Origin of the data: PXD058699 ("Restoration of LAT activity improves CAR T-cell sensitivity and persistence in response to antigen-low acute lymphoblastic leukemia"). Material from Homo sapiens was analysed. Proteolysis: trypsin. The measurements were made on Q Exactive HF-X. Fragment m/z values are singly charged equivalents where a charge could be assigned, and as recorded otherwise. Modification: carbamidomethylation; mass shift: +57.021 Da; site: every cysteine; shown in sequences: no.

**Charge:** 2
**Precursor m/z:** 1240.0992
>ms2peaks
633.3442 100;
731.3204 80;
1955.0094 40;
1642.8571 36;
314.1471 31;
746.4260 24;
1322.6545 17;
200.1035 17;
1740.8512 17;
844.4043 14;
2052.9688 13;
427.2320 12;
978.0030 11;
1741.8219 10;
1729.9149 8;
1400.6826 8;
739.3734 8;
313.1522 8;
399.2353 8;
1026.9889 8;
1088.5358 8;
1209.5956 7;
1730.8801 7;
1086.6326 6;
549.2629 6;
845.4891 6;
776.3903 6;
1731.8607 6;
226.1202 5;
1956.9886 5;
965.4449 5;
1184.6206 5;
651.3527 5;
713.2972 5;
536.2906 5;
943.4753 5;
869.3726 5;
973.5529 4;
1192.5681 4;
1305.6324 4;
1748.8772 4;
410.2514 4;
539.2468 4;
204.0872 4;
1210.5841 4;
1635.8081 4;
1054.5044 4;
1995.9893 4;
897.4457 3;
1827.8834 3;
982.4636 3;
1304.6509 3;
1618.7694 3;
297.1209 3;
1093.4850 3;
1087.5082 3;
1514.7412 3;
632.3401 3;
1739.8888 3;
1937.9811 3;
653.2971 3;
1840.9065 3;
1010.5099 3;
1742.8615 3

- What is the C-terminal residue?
  That is arginine (R).

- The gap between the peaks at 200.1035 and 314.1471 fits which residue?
  The match is asparagine (N): gap 114.0436, residue mass 114.0429.

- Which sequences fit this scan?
  AQNLPQSPENTDLQVIPGS[Phospho]QTR[Label:13C(6)] 0.90 / AQNLPQSPENTDLQVIPGSQT[Phospho]R[Label:13C(6)] 0.10

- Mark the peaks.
  410.2514: y3
731.3204: y6
844.4043: y7
943.4753: y8
1184.6206: y10
1400.6826: y12
1514.7412: y13
1740.8512: y15
1827.8834: y16
2052.9688: y18
1026.9889: y18^2+
200.1035: b2
314.1471: b3
427.2320: b4
739.3734: b7
1635.8081: b15
1748.8772: b16
536.2906: y5-H3PO4
633.3442: y6-H3PO4
713.2972: y6-H2O
746.4260: y7-H3PO4
845.4891: y8-H3PO4
973.5529: y9-H3PO4
1054.5044: y9-NH3
1086.6326: y10-H3PO4
1642.8571: y15-H3PO4
1729.9149: y16-H3PO4
1955.0094: y18-H3PO4
978.0030: y18-H3PO4^2+
297.1209: b3-NH3
1618.7694: b15-NH3
1730.8801: b16-H2O
1731.8607: b16-NH3
399.2353: a4
226.1202: PQ internal
313.1522: PQS internal
539.2468: PQSPE internal

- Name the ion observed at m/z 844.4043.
  The peak at m/z 844.4043 is assigned to y7, which represents the last 7 residues (IPGSQTR), charge 1+.

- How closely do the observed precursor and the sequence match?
  Theoretical m/z 1240.0996; mass error -0.4 ppm.

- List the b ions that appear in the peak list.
  b2, b3, b4, b7, b15 and b16.